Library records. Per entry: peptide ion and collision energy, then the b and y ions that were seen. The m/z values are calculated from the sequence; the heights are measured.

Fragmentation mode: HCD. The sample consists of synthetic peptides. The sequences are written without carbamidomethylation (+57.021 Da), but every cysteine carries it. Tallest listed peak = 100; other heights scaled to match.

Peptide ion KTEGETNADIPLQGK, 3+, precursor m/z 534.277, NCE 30
BEGIN PEAKS
* 147.113,11 [y1]
* 204.134,6 [y2]
* 230.150,2 [b2]
* 271.668,28 [y5++]
* 328.211,3 [y6++]
* 332.193,8 [y3]
* 359.193,6 [b3]
* 380.677,2 [b7++]
* 416.196,6 [b8++]
* 445.277,7 [y4]
* 473.709,6 [b9++]
* 530.251,2 [b10++]
* 542.330,100 [y5]
* 545.257,10 [b5]
* 635.320,3 [b12++]
* 646.304,8 [b6]
* 655.414,9 [y6]
* 760.347,12 [b7]
* 770.441,14 [y7]
* 831.384,3 [b8]
* 841.478,3 [y8]
* 946.411,40 [b9]
* 1059.495,3 [b10]
END PEAKS

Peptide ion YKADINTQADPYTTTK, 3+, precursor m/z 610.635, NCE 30
BEGIN PEAKS
* 147.113,15 [y1]
* 248.160,5 [y2]
* 292.166,13 [b2]
* 349.208,11 [y3]
* 353.182,4 [b6++]
* 355.690,38 [y6++]
* 403.706,19 [b7++]
* 413.203,5 [y7++]
* 450.256,15 [y4]
* 467.735,5 [b8++]
* 478.230,13 [b4]
* 503.254,4 [b9++]
* 560.767,4 [b10++]
* 591.314,16 [b5]
* 613.319,12 [y5]
* 705.357,27 [b6]
* 710.372,100 [y6]
* 806.404,9 [b7]
* 825.399,35 [y7]
* 896.436,46 [y8]
* 934.463,5 [b8]
* 1024.495,8 [y9]
* 1120.527,4 [b10]
* 1125.542,3 [y10]
END PEAKS

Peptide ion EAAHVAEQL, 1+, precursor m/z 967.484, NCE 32
BEGIN PEAKS
* 409.183,100 [b4]
* 508.251,73 [b5]
* 559.309,4 [y5]
* 579.289,35 [b6]
* 696.367,11 [y6]
* 708.331,28 [b7]
* 836.390,11 [b8]
END PEAKS

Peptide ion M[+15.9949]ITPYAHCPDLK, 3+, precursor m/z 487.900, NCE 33
BEGIN PEAKS
* 147.113,54 [y1]
* 260.197,100 [y2]
* 261.127,31 [b2]
* 362.174,20 [b3]
* 375.224,6 [y3]
* 385.187,10 [y6++]
* 420.705,7 [y7++]
* 472.277,33 [y4]
* 502.237,8 [y8++]
* 550.763,39 [y9++]
* 601.287,18 [y10++]
* 632.307,29 [y5]
* 769.366,25 [y6]
* 840.403,22 [y7]
* 1003.467,15 [y8]
* 1100.519,5 [y9]
END PEAKS

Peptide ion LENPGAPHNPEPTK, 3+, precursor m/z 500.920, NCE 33
BEGIN PEAKS
* 147.113,33 [y1]
* 243.134,47 [b2]
* 248.160,4 [y2]
* 345.213,43 [y3]
* 357.177,5 [b3]
* 411.709,5 [y7++]
* 460.235,37 [y8++]
* 495.754,9 [y9++]
* 524.265,23 [y10++]
* 571.309,31 [y5]
* 572.791,100 [y11++]
* 629.812,18 [y12++]
* 679.341,5 [b7]
* 685.352,20 [y6]
* 694.334,7 [y13++]
* 919.463,48 [y8]
* 990.500,4 [y9]
* 1047.522,9 [y10]
* 1144.575,6 [y11]
END PEAKS

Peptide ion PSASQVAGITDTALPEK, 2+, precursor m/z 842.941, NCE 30
BEGIN PEAKS
* 147.113,11 [y1]
* 185.092,13 [b2]
* 256.129,17 [b3]
* 276.155,5 [y2]
* 343.161,16 [b4]
* 373.208,100 [y3]
* 471.220,29 [b5]
* 486.292,12 [y4]
* 557.329,6 [y5]
* 570.288,24 [b6]
* 641.325,11 [b7]
* 658.377,10 [y6]
* 698.347,8 [b8]
* 773.404,5 [y7]
* 811.431,11 [b9]
* 874.452,25 [y8]
* 987.536,8 [y9]
* 1027.505,4 [b11]
* 1044.557,39 [y10]
* 1115.594,53 [y11]
* 1199.590,6 [b13]
* 1214.663,24 [y12]
* 1312.674,8 [b14]
* 1342.721,7 [y13]
* 1429.753,6 [y14]
* 1500.790,4 [y15]
END PEAKS